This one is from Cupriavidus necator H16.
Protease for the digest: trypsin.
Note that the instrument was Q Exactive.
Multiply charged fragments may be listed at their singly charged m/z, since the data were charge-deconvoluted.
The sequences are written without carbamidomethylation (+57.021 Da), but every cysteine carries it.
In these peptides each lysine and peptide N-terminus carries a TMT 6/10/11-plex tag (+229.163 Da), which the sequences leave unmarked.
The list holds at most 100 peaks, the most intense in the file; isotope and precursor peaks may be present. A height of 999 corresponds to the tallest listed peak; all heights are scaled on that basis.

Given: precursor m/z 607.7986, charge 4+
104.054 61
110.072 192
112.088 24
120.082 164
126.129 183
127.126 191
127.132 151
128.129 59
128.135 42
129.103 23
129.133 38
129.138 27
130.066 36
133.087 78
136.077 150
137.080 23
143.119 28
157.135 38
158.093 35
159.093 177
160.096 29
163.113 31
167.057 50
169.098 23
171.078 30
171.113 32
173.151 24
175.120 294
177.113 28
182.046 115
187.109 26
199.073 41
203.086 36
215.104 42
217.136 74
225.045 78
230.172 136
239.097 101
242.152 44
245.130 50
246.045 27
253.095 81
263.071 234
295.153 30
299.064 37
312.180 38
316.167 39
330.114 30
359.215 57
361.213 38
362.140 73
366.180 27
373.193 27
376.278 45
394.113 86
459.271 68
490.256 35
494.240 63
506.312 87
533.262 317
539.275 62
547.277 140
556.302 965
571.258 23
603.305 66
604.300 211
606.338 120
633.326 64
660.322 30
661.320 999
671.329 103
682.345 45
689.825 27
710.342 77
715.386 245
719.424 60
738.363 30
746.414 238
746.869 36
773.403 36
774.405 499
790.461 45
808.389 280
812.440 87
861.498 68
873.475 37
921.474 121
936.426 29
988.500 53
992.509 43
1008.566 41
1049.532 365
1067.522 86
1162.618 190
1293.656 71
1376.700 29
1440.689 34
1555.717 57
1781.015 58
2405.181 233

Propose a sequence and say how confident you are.
- MGDAGLVDM(+15.99)MLGALHDPFHR	90%
- MGDAGLVDMM(+15.99)LGALHDPFHR	5%
The site of the modification is ambiguous.

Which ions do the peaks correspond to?
104.054 [immonium M], 110.072 [immonium H], 112.088 [immonium R-NH3], 120.082 [immonium F], 126.129 [reporter], 127.126 [reporter], 127.132 [reporter], 128.129 [reporter], 128.135 [reporter], 129.133 [reporter], 129.138 [reporter], 143.119 [internal GL-CO], 158.093 [y1-NH3], 171.113 [internal GL], 175.120 [y1], 187.109 [internal VD-CO], 215.104 [internal VD], 217.136 [internal PF-CO], 230.172 [whole tag], 242.152 [internal AGL], 245.130 [internal PF], 253.095 [internal HD], 263.071 [internal DM(+15.99)], 295.153 [y2-NH3], 312.180 [y2], 361.213 [b1], 362.140 [internal VDM(+15.99)], 366.180 [internal LHD], 373.193 [internal MLGA], 394.113 [internal DM(+15.99)M], 533.262 [b3], 539.275 [y4-NH3], 556.302 [y4], 603.305 [prec-H2O^4+], 604.300 [b4], 633.326 [a5], 661.320 [b5], 671.329 [y5], 746.414 [a6], 774.405 [b6], 808.389 [y6], 873.475 [b7], 921.474 [y7], 988.500 [b8], 992.509 [y8], 1049.532 [y9], 1162.618 [y10], 1293.656 [y11], 1376.700 [y12-CH4SO], 1440.689 [y12], 1555.717 [y13]

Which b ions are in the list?
b1, b3, b4, b5, b6, b7 and b8.

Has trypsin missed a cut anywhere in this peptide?
Zero missed sites.